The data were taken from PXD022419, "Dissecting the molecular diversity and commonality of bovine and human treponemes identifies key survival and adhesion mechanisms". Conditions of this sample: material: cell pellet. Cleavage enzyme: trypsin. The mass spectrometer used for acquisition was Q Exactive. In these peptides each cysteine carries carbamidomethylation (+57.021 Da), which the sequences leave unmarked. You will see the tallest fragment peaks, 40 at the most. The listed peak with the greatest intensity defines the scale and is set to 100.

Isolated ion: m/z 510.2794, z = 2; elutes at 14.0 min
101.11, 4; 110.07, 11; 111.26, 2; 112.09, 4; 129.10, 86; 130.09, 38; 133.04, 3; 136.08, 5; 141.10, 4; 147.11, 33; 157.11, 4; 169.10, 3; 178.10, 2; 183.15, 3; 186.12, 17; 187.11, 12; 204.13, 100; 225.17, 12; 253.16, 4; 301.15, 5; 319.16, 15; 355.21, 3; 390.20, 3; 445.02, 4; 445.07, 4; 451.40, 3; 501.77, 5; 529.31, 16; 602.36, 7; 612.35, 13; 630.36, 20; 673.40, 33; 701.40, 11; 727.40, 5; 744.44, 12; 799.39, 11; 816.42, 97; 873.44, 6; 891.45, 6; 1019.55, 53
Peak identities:
| m/z | ion |
|---|---|
| 147.11 | y1 +K |
| 204.13 | y2 +G |
| 319.16 | y3 +D |
| 390.20 | y4 +A |
| 529.31 | b5 |
| 630.36 | b6 +T |
| 701.40 | b7 +A |
| 816.42 | b8 +D |
| 873.44 | b9 +G |
| 129.10 | y1-H2O |
| 130.09 | y1-NH3 |
| 186.12 | y2-H2O |
| 187.11 | y2-NH3 |
| 301.15 | y3-H2O |
| 253.16 | b2-NH3 |
| 612.35 | b6-H2O |
| 799.39 | b8-NH3 |
| 602.36 | a6 |
| 673.40 | a7 |
| 501.77 | prec-NH3^2 |
| 1019.55 | prec |
| 101.11 | imm. K |
| 112.09 | imm. R-NH3 |
Proposed sequence: RLTSATADGK
Chance of being right: 0.99
Other contenders: -
Mods: none | Chemical formula: C41H74N14O16 | Mass error: +3.5 ppm | Share of listed intensity explained: 87% | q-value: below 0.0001